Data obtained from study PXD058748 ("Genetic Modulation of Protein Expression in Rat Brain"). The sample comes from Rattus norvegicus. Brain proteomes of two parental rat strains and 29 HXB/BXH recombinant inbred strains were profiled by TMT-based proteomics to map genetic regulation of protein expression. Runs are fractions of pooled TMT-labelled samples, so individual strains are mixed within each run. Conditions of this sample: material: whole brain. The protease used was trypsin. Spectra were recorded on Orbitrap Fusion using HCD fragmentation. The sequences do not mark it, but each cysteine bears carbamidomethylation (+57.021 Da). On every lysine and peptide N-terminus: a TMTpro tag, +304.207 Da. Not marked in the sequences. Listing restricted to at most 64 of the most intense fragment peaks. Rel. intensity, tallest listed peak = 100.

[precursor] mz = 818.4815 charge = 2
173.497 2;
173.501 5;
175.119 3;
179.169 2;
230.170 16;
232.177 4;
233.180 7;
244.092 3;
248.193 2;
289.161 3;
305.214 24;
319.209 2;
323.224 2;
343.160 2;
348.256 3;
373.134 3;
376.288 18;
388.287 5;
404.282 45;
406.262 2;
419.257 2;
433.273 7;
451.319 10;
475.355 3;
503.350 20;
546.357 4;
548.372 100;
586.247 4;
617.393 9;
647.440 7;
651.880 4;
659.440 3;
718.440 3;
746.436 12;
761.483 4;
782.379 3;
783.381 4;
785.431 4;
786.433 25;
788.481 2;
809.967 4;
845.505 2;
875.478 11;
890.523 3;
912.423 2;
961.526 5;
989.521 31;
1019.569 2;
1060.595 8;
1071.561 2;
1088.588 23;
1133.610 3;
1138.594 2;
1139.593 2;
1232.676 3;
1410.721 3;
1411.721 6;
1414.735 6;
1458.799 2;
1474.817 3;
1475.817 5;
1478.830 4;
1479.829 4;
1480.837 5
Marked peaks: 548.372 y2; 404.282 b1; 989.521 b6; 305.214 intact tag; 1088.588 b7; 503.350 b2; 376.288 a1; 746.436 b4; 875.478 b5; 451.319 y1; 617.393 b3; 1060.595 a7; 647.440 y3; 961.526 a6; 761.483 y4; 809.967 precursor-NH3^2; 890.523 y5; 718.440 a4; 475.355 a2; 244.092 internal NE; 1232.676 y8; 1133.610 y7; 373.134 internal NEE; 1019.569 y6; 1071.561 b7-NH3; 343.160 internal VNE
Peptide candidates: {"VVNEENVPK": 0.99}
Elemental formula: C60[13C]14H124N14[15N]4O22 | Theoretical neutral mass: 1634.9489 Da | Error: -0.3 ppm | Bond coverage: 8 of 8 | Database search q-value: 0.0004 | Protein: Cortactin-binding protein 2 (Cttnbp2, Q2IBD4) | Species: Rattus norvegicus | Observed mass: 1634.948 Da